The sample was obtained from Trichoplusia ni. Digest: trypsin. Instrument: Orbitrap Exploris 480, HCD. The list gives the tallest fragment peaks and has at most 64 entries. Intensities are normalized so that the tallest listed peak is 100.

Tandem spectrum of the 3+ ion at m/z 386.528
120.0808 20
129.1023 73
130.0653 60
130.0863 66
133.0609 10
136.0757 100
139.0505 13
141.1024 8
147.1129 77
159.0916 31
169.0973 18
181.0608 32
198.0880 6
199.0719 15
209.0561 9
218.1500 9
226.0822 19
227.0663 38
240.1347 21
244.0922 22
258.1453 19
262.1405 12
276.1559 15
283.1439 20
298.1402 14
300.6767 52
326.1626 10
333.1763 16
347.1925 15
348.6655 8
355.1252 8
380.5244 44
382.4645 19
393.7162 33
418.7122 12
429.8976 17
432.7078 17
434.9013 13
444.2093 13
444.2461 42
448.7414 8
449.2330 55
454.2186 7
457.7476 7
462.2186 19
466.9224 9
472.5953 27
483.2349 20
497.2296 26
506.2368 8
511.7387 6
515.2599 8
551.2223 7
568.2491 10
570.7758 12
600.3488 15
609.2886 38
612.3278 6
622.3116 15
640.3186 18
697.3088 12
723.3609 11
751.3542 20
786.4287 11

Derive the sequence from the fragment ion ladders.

The 3+ precursor at m/z 386.528 corresponds to a neutral mass of 1156.562 Da.

The y series is read from the C-terminus and starts from water plus a proton (19.018):
y1 147.1129: +128.0951 = K
y2 276.1559: +129.0430 = E
y3 347.1925: +71.0366 = A
y4 444.2461: +97.0536 = P
y5 600.3488: +156.1027 = R
y6 786.4287: +186.0799 = W
Taking the last y ion from MH+ leaves 371.14 = unidentified residues

That gives {371.14}WRPAEK; these steps do not settle the rest.

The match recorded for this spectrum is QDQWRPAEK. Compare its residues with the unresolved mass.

371.14 Da is QDQ, whose residues add up to 371.144.
Its calculated mass is 1156.563 Da, and the precursor gives 1156.562.

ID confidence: confident
Peaks accounted for: 147.1129 is y1 +K | 276.1559 is y2 +E | 347.1925 is y3 +A | 444.2461 is y4 +P | 600.3488 is y5 +R | 300.6767 is y5²⁺ | 786.4287 is y6 +W | 393.7162 is y6²⁺ | 457.7476 is y7²⁺ +Q | 515.2599 is y8²⁺ +D | 244.0922 is b2 +QD | 506.2368 is b8²⁺ | 129.1023 is y1-H2O | 130.0863 is y1-NH3 | 258.1453 is y2-H2O | 448.7414 is y7-H2O²⁺ | 449.2330 is y7-NH3²⁺ | 226.0822 is b2-H2O | 227.0663 is b2-NH3 | 355.1252 is b3-NH3 | 697.3088 is b5-NH3 | 348.6655 is b5-H2O²⁺ | 432.7078 is b7-H2O²⁺ | 497.2296 is b8-H2O²⁺ | 380.5244 is prec-H2O³⁺ | 141.1024 is int PA-CO | 169.0973 is int PA | 298.1402 is int PAE | 159.0916 is imm. W